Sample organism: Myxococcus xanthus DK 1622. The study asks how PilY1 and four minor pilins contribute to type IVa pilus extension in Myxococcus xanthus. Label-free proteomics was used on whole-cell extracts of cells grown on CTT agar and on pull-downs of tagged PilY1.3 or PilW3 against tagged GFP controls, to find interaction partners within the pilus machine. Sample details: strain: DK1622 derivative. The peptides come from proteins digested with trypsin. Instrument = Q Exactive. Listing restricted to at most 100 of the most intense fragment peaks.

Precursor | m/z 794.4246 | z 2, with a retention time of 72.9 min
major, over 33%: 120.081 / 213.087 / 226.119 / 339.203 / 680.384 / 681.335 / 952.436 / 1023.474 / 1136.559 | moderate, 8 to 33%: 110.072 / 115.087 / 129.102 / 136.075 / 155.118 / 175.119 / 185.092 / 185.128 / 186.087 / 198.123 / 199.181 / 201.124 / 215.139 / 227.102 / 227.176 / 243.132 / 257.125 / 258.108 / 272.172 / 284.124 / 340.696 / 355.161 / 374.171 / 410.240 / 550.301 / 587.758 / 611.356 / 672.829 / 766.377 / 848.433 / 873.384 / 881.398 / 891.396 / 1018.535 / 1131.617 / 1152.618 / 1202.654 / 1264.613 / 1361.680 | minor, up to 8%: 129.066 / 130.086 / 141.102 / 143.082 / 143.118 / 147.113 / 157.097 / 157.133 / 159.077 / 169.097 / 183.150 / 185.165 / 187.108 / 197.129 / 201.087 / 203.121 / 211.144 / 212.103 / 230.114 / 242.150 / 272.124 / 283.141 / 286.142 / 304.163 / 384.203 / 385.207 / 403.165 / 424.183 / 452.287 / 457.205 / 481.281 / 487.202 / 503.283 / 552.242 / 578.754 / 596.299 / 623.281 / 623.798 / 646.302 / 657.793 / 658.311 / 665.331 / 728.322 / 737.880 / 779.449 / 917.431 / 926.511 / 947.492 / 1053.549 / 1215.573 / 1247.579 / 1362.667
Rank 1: ILPQLAADTDFVER
Conf.: very high
Modified residues: none | Theoretical neutral mass: 1586.8304 Da | Bonds covered: 12 of 13 | Protein's organism: Myxococcus xanthus | Measured neutral mass: 1586.835 Da | Residues the ladder does not order: F11-V12
What each peak is: 1136.56: y10, 1023.47: y9, 952.44: y8, 681.34: y12^2+, 120.08: imm. F, 339.20: LPQ internal, 766.38: y6, 1361.68: y12, 175.12: y1, 199.18: a2, 881.40: y7, 550.30: y4, 410.24: PQLA internal, 672.83: y12-NH3^2+, 258.11: AAD internal, 227.18: b2, 1264.61: y11, 623.80: y11-H2O^2+, 1247.58: y11-NH3, 452.29: b4, 481.28: PQLAA internal, 737.88: y13^2+, 665.33: y5, 304.16: y2